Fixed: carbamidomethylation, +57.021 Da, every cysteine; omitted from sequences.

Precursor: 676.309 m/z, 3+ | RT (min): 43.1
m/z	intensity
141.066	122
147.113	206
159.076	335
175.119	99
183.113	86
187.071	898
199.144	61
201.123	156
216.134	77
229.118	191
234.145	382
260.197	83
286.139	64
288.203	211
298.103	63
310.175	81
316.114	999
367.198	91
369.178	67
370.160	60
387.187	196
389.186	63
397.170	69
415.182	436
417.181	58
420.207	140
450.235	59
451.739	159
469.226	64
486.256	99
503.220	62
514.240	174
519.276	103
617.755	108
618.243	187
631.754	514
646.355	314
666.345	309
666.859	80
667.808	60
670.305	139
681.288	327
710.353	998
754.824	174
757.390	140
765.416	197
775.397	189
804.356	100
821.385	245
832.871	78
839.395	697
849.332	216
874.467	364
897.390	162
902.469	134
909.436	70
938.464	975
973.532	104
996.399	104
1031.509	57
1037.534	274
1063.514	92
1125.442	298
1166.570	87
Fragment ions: [(147.113, "y1"), (234.145, "y2"), (420.207, "y4"), (519.276, "y5"), (666.345, "y6"), (765.416, "y7"), (902.469, "y8"), (451.739, "y8^2"), (1031.509, "y9"), (503.220, "b5"), (618.243, "b6"), (849.332, "b9"), (996.399, "b10"), (1125.442, "b11"), (631.754, "b12^2"), (681.288, "b13^2"), (754.824, "b14^2"), (804.356, "b15^2"), (832.871, "b16^2"), (897.390, "b17^2"), (216.134, "y2-18"), (670.305, "precursor-18^3"), (286.139, "internal-VGE")]
Possible identities:
* SRGSDDSSGFEHVFVGESK, probability 99%
PTMs: none
Chemical formula: C85H127N25O33
Calculated mass: 2025.9028 Da
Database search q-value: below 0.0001
Further peaks fit a co-eluting peptide: GEEVVEPVM[+15.9949]GYK (2+, m/z 676.82): b2 187.071, y2 310.175, b3 316.114, y3 367.198, b4 415.182, y6 710.353, y7 839.395, y8 938.464, y9 1037.534, y10 1166.570

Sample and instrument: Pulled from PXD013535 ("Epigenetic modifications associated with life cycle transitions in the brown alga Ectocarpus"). The biological source of the sample is Ectocarpus siliculosus. Conditions of this sample: strain: Ec32; material: histones from isolated nuclei; extract: acid-extracted histones, SDS-PAGE gel band, protease digest. Proteolysis was carried out with trypsin. For these measurements the instrument was Q Exactive HF-X and fragmentation was done by HCD.